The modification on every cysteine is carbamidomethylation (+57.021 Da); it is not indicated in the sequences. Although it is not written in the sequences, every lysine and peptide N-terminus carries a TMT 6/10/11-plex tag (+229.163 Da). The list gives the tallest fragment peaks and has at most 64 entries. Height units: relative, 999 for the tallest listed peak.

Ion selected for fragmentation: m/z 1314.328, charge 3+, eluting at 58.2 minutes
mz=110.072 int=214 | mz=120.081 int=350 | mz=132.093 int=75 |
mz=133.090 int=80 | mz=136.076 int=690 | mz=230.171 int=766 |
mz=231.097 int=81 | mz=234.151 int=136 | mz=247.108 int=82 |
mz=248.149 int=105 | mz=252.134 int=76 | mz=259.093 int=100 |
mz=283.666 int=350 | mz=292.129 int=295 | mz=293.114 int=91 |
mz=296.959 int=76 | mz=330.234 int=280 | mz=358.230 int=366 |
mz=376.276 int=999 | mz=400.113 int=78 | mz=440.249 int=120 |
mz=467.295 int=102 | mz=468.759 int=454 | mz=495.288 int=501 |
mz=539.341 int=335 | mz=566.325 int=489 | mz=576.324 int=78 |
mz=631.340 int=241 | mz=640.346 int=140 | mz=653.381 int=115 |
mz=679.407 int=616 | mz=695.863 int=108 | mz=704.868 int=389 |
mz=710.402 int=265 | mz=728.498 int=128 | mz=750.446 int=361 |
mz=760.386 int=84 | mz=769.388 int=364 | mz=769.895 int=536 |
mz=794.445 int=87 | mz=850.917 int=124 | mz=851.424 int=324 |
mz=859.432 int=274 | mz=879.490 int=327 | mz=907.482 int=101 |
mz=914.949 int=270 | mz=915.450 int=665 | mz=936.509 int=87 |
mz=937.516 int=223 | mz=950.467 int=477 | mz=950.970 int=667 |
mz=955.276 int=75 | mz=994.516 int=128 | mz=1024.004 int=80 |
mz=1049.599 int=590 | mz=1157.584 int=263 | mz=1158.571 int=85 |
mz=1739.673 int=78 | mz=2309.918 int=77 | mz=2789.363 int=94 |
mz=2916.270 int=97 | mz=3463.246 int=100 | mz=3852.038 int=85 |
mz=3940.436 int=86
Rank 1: QHALAEGLTEEEYQAFLVYAAGVYSNM(+15.99)GNYK [near certain, 98%]
Mods: oxidation on M27 | Monoisotopic mass: 3939.9395 Da | Intensity explained: 80% | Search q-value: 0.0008 | Precursor neutral mass: 3939.962 Da | Order taken from the database: T9-E10, L17-M27
Interpreted peaks: [(110.072, "immonium H"), (120.081, "immonium F"), (136.076, "immonium Y"), (230.171, "whole tag"), (231.097, "TE internal"), (248.149, "b2++"), (259.093, "EE internal"), (283.666, "b3++"), (292.129, "YQ internal"), (293.114, "EY internal"), (330.234, "a1+"), (358.230, "b1+"), (376.276, "y1+"), (440.249, "b6++"), (467.295, "a2+"), (468.759, "b7++"), (495.288, "b2+"), (539.341, "y2+"), (566.325, "b3+"), (631.340, "b10-H2O++"), (640.346, "b10++"), (653.381, "y3+"), (679.407, "b4+"), (695.863, "b11-H2O++"), (704.868, "b11++"), (710.402, "y4+"), (750.446, "b5+"), (769.388, "b12++"), (769.895, "b12++ iso1"), (850.917, "b13++"), (879.490, "b6+"), (907.482, "y6-CH4SO+"), (914.949, "b14++"), (936.509, "b7+"), (950.467, "b15++"), (950.970, "b15++ iso1"), (994.516, "y7-CH4SO+"), (1024.004, "b16++"), (1049.599, "b8+"), (1157.584, "y8-CH4SO+")]

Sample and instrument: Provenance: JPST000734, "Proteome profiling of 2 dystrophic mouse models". The sample comes from Mus musculus. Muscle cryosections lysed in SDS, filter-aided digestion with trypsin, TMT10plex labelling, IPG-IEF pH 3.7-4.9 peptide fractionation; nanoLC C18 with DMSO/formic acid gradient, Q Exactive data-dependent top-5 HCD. Sample conditions: strain: C57BL/6 background; material: tibialis anterior muscle; health: mixed: healthy and Duchenne muscular dystrophy models; time: 80 weeks of age; multiplexed genotypes: wild type, mdx, mdx52 (3 mice each); fraction: IEF fraction 54. Enzymatic digestion was performed using trypsin. Peptides were fragmented with HCD and the spectra were recorded on Q Exactive.